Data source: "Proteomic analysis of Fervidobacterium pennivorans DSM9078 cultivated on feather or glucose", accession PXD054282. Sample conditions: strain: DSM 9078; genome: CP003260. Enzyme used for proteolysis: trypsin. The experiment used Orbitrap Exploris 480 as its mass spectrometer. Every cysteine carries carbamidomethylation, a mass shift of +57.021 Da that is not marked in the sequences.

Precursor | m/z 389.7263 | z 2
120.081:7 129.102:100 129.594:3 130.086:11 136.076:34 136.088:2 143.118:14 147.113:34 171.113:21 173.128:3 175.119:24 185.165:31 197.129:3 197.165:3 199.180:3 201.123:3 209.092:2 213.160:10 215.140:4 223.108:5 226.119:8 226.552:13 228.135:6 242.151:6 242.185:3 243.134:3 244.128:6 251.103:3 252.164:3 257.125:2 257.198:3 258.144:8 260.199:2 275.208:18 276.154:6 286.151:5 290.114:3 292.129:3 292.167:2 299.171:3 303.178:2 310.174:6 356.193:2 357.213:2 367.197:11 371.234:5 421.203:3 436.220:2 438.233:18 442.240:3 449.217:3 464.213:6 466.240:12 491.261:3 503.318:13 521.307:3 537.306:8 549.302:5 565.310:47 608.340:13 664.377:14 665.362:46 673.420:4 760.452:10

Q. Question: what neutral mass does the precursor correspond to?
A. M = (m/z − 1.00728) × 2 = 777.438 Da.

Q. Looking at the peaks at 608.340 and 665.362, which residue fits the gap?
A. The spacing comes out at 57.022. That corresponds to glycine (G), residue mass 57.021.

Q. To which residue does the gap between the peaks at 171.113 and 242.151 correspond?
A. The separation is 71.038, consistent with alanine (A) at residue mass 71.037.

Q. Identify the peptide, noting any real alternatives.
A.
- LGAVAGYK: high

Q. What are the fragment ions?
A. [(129.102, "y1-H2O"), (130.086, "y1-NH3"), (136.076, "Y immonium"), (143.118, "a2"), (147.113, "y1"), (171.113, "b2"), (228.135, "int. GAV"), (242.151, "b3"), (292.129, "int. AGY"), (292.167, "y2-H2O"), (299.171, "int. GAVA"), (310.174, "y2"), (367.197, "y3"), (421.203, "y4-NH3"), (438.233, "y4"), (537.306, "y5"), (608.340, "y6"), (665.362, "y7")]
Likely interfering peptide: IKYSGILDKK, charge 3, m/z 388.90; its peaks: b2 242.185, y2 275.208, y4 503.318, b5 549.302, y6 673.420, y7 760.452